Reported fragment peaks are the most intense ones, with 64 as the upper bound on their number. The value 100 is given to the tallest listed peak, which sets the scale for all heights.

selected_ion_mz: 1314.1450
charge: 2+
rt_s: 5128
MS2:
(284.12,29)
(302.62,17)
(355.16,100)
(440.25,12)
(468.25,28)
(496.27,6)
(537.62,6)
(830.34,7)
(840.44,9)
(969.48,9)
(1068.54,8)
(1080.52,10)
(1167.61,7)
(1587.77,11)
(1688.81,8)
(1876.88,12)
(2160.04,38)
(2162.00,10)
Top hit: DPAAIPWSTTGAEYVVESTGVFTTK
Match confidence: 0.90
Runners-up: none found
Mods: none
Formula: C119H179N27O40
Backbone bonds with an ion: 11 of 24
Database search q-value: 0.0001
From protein: Glyceraldehyde-3-phosphate dehydrogenase (ASPBRDRAFT_196232, A0A1L9UKG1)
Position in protein: 80-104
Taxon: Aspergillus brasiliensis
Observed mass: 2626.275 Da
Residues the ladder does not order: D1-A3, P6-W7, S8-T9, G11-Y14, S18-V21, F22-K25
Explained peaks: 355.16 is b4; 2160.04 is y20; 284.12 is b3; 468.25 is b5; 440.25 is a5; 1876.88 is y18; 1587.77 is y15; 1080.52 is y20++; 840.44 is y8; 969.48 is y9; 1068.54 is y10; 1688.81 is y16; 1167.61 is y11; 496.27 is y4

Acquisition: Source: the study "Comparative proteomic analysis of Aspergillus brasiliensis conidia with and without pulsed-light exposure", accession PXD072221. The sample derives from Aspergillus brasiliensis CBS 101740. Recorded for this sample: strain: CBS 101740; material: conidia; treatment: pulsed light; dose: 1.24 J/cm2. The protease used was trypsin. Acquisition was done on Q Exactive HF.